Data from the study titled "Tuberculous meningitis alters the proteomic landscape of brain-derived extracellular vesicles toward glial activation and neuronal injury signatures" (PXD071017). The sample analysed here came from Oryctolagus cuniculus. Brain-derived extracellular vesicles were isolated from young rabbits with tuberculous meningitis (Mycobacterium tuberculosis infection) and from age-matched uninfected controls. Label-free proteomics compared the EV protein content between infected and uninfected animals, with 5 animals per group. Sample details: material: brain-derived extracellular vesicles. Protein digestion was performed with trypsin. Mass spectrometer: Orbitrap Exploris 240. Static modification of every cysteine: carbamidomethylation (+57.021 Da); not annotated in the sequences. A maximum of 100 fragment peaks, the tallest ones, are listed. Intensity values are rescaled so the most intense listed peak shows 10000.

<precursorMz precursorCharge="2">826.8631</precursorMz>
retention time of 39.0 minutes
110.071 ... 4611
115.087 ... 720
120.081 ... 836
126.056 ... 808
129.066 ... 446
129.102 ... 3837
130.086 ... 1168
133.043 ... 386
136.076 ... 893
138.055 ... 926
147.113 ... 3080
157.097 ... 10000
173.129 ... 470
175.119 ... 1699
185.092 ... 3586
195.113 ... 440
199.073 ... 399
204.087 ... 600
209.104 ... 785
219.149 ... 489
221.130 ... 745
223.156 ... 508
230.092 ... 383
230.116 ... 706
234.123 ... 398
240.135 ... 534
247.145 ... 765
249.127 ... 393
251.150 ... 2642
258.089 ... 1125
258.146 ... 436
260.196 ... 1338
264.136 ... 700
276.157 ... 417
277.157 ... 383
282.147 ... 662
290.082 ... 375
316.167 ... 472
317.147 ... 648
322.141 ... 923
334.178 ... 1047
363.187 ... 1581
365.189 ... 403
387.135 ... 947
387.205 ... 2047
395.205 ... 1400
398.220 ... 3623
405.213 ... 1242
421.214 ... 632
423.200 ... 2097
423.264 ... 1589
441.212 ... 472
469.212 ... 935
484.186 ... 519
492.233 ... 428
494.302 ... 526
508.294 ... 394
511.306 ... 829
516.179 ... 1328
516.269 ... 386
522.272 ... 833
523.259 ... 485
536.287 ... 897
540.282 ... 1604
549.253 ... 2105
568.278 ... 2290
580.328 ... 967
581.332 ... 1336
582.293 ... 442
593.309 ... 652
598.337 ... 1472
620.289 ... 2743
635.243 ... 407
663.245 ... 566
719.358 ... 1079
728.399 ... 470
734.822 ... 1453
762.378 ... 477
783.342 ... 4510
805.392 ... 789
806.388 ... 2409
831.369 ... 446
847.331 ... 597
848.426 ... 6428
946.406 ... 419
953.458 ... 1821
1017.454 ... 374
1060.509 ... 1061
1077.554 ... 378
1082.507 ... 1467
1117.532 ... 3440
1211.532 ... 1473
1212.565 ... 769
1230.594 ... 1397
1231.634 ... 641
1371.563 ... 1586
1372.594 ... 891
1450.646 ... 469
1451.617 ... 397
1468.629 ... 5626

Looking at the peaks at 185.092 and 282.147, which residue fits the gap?
The difference is 97.055, which corresponds to proline (P), residue mass 97.053.

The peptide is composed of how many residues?
It contains 15 residues.

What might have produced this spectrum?
* SPPCEEFSVAGESEK [near certain]

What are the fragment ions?
157.097: a2
1468.629: y13
783.342: y14++
129.102: y1-H2O
185.092: b2
147.113: y1
620.289: y6
806.388: y8
549.253: y5
953.458: y9
1371.563: y12
363.187: y3
1211.532: y11
1082.507: y10
734.822: y13++
516.179: int PCEE
405.213: int FSVA
130.086: y1-NH3
719.358: y7
334.178: int FSV
387.135: int PCE
120.081: immonium F
264.136: b3-H2O
282.147: b3
847.331: b7
663.245: int PCEEF
484.186: int PPCE
316.167: int FSV-H2O
258.146: y2-H2O
492.233: y4
276.157: y2
1451.617: y13-NH3
133.043: immonium C(cam)

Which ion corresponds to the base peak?
The annotation at m/z 157.097 is a2, which stands for the first 2 residues (SP), charge 1+, minus CO.